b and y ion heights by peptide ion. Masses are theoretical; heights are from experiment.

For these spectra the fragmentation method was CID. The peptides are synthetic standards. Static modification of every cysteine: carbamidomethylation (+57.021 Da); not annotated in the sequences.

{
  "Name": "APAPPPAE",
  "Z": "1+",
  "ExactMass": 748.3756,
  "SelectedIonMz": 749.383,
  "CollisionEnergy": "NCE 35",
  "masses": [510.256, 413.203, 581.293, 316.150, 602.330, 434.240, 678.346],
  "heights": [100, 24, 18, 4, 4, 3, 2],
  "assignment": ["y5", "y4", "y6", "y3", "b7", "b5", "y7"]
}

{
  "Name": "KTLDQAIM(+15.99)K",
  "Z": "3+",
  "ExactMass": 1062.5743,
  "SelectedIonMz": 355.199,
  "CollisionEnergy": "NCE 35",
  "masses": [343.234, 407.232, 294.148, 478.269, 329.182, 458.261, 586.320, 459.242, 239.638, 147.113, 303.668, 468.247, 385.724, 204.120, 657.357, 229.634, 361.181, 230.150, 417.723],
  "heights": [100, 98, 66, 60, 50, 41, 25, 19, 14, 13, 11, 11, 9, 7, 6, 5, 4, 3, 2],
  "assignment": ["b3", "y3", "y2", "y4", "b6^2+", "b4", "b5", "b8^2+", "y4^2+", "y1", "y5^2+", "y8^2+", "b7^2+", "y3^2+", "b6", "b4^2+", "y6^2+", "b2", "y7^2+"]
}

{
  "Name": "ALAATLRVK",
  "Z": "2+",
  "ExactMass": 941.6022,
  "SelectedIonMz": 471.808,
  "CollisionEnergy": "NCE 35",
  "masses": [379.748, 758.488, 616.414, 687.451, 185.128, 256.166, 515.366, 436.290, 796.504, 344.229, 402.282, 697.436, 327.203, 308.711, 246.181, 428.250, 147.113, 349.221, 541.334],
  "heights": [100, 66, 46, 41, 27, 24, 21, 20, 14, 12, 10, 9, 6, 5, 4, 4, 3, 1, 1],
  "assignment": ["y7^2+", "y7", "y5", "y6", "b2", "b3", "y4", "y8^2+", "b8", "y6^2+", "y3", "b7", "b4", "y5^2+", "y2", "b5", "y1", "b7^2+", "b6"]
}

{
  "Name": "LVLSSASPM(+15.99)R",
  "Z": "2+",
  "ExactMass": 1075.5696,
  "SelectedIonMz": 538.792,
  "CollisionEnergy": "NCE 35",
  "masses": [864.424, 506.239, 751.340, 322.154, 432.716, 664.308, 577.276, 213.160, 419.207, 571.345, 326.244, 482.250, 500.308, 413.276, 658.377, 175.119, 902.465, 963.493],
  "heights": [100, 84, 79, 50, 49, 46, 45, 41, 39, 29, 23, 21, 17, 14, 14, 3, 3, 1],
  "assignment": ["y8", "y4", "y7", "y2", "y8^2+", "y6", "y5", "b2", "y3", "b6", "b3", "y9^2+", "b5", "b4", "b7", "y1", "b9", "y9"]
}

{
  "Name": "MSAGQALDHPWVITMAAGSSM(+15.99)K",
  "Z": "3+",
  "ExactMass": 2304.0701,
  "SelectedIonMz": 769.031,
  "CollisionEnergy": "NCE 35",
  "masses": [1044.006, 525.234, 667.308, 890.929, 1087.522, 596.271, 754.372, 899.396, 798.348, 1008.457, 915.948, 855.411, 647.306, 1012.480, 880.429, 919.440, 703.848, 962.956, 697.844, 823.887, 819.892, 468.212, 979.977, 1079.990, 381.180, 597.772, 1293.604, 450.202, 649.318, 911.404, 659.318, 1006.472, 504.732, 1406.688, 546.234, 506.744, 1111.549, 294.148, 347.138, 399.678, 456.206, 475.197, 1194.536, 290.117, 556.278, 1507.736, 774.345],
  "heights": [100, 72, 69, 69, 61, 55, 52, 46, 43, 42, 41, 40, 37, 35, 34, 30, 28, 23, 19, 19, 18, 17, 16, 14, 13, 12, 9, 8, 8, 8, 7, 7, 6, 6, 5, 4, 4, 3, 3, 3, 3, 3, 3, 2, 2, 2, 1],
  "assignment": ["y20^2+", "y5", "y7", "b17^2+", "y21^2+", "y6", "b14^2+", "y9", "y8", "b10", "y17^2+", "b16^2+", "b12^2+", "y10", "y16^2+", "b18^2+", "b13^2+", "b19^2+", "y13^2+", "y15^2+", "b15^2+", "y4", "y18^2+", "b21^2+", "y3", "b11^2+", "b12", "y9^2+", "y12^2+", "b9", "b7", "b20^2+", "b10^2+", "b13", "b6", "y10^2+", "y11", "y2", "b4", "y8^2+", "b9^2+", "b5", "b11", "b3", "y11^2+", "b14", "b8"]
}

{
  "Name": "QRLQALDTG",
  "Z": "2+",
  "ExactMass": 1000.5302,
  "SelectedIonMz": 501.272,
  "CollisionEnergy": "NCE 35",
  "masses": [463.756, 710.431, 825.458, 292.114, 526.310, 413.233, 476.235, 177.087, 398.251, 597.347, 285.167, 405.198, 437.243, 604.294, 355.719, 717.378],
  "heights": [100, 47, 29, 20, 20, 16, 16, 14, 10, 10, 6, 6, 6, 6, 4, 4],
  "assignment": ["b8^2+", "b6", "b7", "y3", "b4", "b7^2+", "y5", "y2", "b3", "b5", "b2", "y4", "y8^2+", "y6", "b6^2+", "y7"]
}

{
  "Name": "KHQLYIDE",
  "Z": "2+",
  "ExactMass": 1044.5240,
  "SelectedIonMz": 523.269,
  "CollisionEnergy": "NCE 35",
  "masses": [449.743, 783.451, 263.087, 670.367, 652.319, 898.478, 507.304, 376.171, 392.229, 539.235, 780.377, 266.161, 394.220, 459.222, 917.436, 335.687],
  "heights": [100, 60, 42, 25, 19, 19, 18, 16, 12, 12, 10, 9, 8, 4, 3, 2],
  "assignment": ["b7^2+", "b6", "y2", "b5", "y5", "b7", "b4", "y3", "b6^2+", "y4", "y6", "b2", "b3", "y7^2+", "y7", "b5^2+"]
}

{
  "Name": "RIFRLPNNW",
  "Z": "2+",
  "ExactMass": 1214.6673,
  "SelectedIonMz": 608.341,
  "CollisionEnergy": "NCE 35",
  "masses": [506.296, 530.236, 449.275, 1011.585, 1059.573, 946.489, 573.362, 643.320, 205.097, 686.446, 287.185, 319.140, 392.253, 417.261, 270.192, 343.727, 433.183, 783.499, 799.421],
  "heights": [100, 18, 14, 14, 14, 10, 8, 8, 6, 6, 4, 4, 4, 4, 2, 2, 2, 2, 2],
  "assignment": ["b8^2+", "y4", "b7^2+", "b8", "y8", "y7", "b4", "y5", "y1", "b5", "b4^2+", "y2", "b6^2+", "b3", "b2", "b5^2+", "y3", "b6", "y6"]
}

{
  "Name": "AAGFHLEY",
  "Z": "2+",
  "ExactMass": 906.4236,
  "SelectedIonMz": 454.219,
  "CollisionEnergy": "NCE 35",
  "masses": [726.357, 765.357, 182.081, 143.081, 363.682, 418.701, 383.182, 597.314, 708.335, 836.394, 561.267, 484.230, 354.671, 424.208, 200.103, 311.124, 347.171],
  "heights": [100, 97, 50, 15, 12, 12, 9, 7, 6, 6, 5, 4, 3, 3, 2, 2, 1],
  "assignment": ["b7", "y6", "y1", "b2", "b7^2+", "y7^2+", "y6^2+", "b6", "y5", "y7", "y4", "b5", "y5^2+", "y3", "b3", "y2", "b4"]
}